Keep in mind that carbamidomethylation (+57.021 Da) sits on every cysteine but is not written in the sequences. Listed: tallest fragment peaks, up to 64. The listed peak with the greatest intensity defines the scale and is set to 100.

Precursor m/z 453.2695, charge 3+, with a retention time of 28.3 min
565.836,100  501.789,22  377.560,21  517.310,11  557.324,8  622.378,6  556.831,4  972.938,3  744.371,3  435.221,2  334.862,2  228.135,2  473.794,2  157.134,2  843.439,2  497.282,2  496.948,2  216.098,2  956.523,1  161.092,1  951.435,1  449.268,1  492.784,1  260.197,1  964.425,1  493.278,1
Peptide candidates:
1. NLKLHLLS(ph)VLK [0.35]
Measured neutral mass: 1356.787 Da
Identified fragments:
* 228.14 = b2+
* 260.20 = y2+
* 334.86 = y8+++
* 377.56 = y9+++
* 492.78 = y8-H2O++
* 493.28 = y8-NH3++
* 501.79 = y8++
* 556.83 = y9-H2O++
* 557.32 = y9-NH3++
* 565.84 = y9++
* 622.38 = y10++

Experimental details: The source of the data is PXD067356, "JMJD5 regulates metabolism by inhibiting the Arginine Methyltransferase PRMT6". Organisms in this study: Homo sapiens and Mus musculus. Experimental condition: genotype: JMJD5 wild type. The digest was prepared with trypsin. Fragmentation: HCD; instrument: Orbitrap Fusion Lumos.